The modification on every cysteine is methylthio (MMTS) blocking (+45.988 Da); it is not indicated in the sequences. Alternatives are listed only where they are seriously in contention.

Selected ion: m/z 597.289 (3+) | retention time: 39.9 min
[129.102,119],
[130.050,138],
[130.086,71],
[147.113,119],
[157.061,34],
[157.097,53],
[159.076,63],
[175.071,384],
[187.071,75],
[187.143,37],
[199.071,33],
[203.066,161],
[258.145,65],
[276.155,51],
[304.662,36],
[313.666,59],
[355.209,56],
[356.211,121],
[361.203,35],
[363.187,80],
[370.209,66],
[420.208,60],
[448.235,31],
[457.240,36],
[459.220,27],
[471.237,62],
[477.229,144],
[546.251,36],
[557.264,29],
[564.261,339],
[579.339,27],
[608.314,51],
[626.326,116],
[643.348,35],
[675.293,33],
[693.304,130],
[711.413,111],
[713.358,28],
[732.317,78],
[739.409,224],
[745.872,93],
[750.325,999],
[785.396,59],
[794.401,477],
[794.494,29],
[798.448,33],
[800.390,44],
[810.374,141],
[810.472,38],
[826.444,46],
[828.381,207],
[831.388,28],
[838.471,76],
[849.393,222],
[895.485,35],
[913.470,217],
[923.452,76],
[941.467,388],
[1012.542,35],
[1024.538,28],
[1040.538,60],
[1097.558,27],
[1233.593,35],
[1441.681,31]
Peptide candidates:
1. DSPTRPSSLVGESGGSEK - 0.99
Monoisotopic mass: 1788.8490 Da
Matched intensity: 79%
Cleavages seen: 13 of 17
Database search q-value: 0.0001
Source protein: NAD-dependent epimerase/dehydratase domain-containing protein (AXG93_1757s1090, A0A176WNV3)
Peak annotations: 129.102 (y1-H2O), 130.086 (y1-NH3), 147.113 (y1), 157.097 (int. VG), 159.076 (int. GE-CO), 175.071 (a2), 187.071 (int. GE), 203.066 (b2), 258.145 (y2-H2O), 276.155 (y2), 355.209 (int. PTR), 363.187 (y3), 420.208 (y4), 459.220 (y5-H2O), 471.237 (b9^2), 477.229 (y5), 546.251 (y6-H2O), 557.264 (b5), 564.261 (y6), 626.326 (int. PTRPSS), 675.293 (y7-H2O), 693.304 (y7), 732.317 (y8-H2O), 745.872 (y15^2), 750.325 (y8), 785.396 (y16-H2O^2), 794.401 (y16^2), 800.390 (a8), 810.374 (b8-H2O), 828.381 (b8), 831.388 (y9-H2O), 849.393 (y9), 913.470 (a9), 923.452 (b9-H2O), 941.467 (b9), 1012.542 (a10), 1040.538 (b10), 1097.558 (b11), 1233.593 (y13)

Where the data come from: Species of origin: Marchantia polymorpha. The proteins were cleaved with trypsin. Note that the data were acquired on Orbitrap Exploris 480 with HCD fragmentation.